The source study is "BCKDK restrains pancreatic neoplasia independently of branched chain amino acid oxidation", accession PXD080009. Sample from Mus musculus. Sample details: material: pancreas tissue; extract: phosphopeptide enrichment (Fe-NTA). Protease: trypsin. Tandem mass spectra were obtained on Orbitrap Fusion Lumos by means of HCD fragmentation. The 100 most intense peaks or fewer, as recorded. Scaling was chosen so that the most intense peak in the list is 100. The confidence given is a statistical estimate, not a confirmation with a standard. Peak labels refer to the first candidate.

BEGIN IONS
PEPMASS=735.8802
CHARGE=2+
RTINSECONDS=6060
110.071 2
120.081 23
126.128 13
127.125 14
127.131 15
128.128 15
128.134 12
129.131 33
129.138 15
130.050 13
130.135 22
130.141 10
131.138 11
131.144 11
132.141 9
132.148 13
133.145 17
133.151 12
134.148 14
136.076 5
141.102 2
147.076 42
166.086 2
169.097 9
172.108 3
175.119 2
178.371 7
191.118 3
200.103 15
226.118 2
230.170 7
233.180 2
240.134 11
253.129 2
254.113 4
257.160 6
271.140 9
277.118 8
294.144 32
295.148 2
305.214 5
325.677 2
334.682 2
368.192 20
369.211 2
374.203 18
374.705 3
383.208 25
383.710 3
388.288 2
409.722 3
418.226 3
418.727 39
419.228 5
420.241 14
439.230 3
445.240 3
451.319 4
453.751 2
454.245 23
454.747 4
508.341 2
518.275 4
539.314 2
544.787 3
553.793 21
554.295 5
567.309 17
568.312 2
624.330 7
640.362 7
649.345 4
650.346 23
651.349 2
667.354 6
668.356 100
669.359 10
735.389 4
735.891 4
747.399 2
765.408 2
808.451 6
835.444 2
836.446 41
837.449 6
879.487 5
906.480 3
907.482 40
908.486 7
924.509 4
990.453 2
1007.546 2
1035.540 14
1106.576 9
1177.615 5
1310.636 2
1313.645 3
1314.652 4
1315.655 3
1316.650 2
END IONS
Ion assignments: y1 +Q at 147.076, y2 +F at 294.144, b1 +(tmtpro)-D at 420.241, b2 +F at 567.309, b3 +T at 668.356, b4 +P at 765.408, b5 +A at 836.446, b6 +A at 907.482, b7 +Q at 1035.540, b8 +A at 1106.576, b9 +A at 1177.615, y2-17 at 277.118, b3-18 at 650.346, b4-18 at 747.399, a2 at 539.314, a3 at 640.362, a5 at 808.451, a6 at 879.487, a7 at 1007.546, internal PA-28 at 141.102, internal PA at 169.097, internal AQ-28 at 172.108, internal AQ at 200.103, internal PAA at 240.134, internal AAQ at 271.140, internal PAAQ at 368.192, internal PAAQA at 439.230, imm. F at 120.081, whole tag at 305.214, reporter at 126.128, reporter at 127.125, reporter at 127.131, reporter at 128.128, reporter at 128.134, reporter at 129.131, reporter at 129.138, reporter at 130.135, reporter at 130.141, reporter at 131.138, reporter at 131.144, reporter at 132.141, reporter at 132.148, reporter at 133.145, reporter at 133.151, reporter at 134.148, y2 13C at 295.148, b2 13C at 568.312, b3-18 13C at 651.349, b3 13C at 669.359, b5 13C at 837.449, b6 13C at 908.486
Sequence: (tmtpro)-DFTPAAQAAFQ
Confidence: 0.99
Modifications: a TMTpro tag on the N-terminus; Monoisotopic mass: 1469.7475 Da; Precursor mass error: -1.1 ppm; Bond coverage: 10 of 10; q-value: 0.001; Specificity: one end was not made by the enzyme; Residues whose order the peaks leave open: none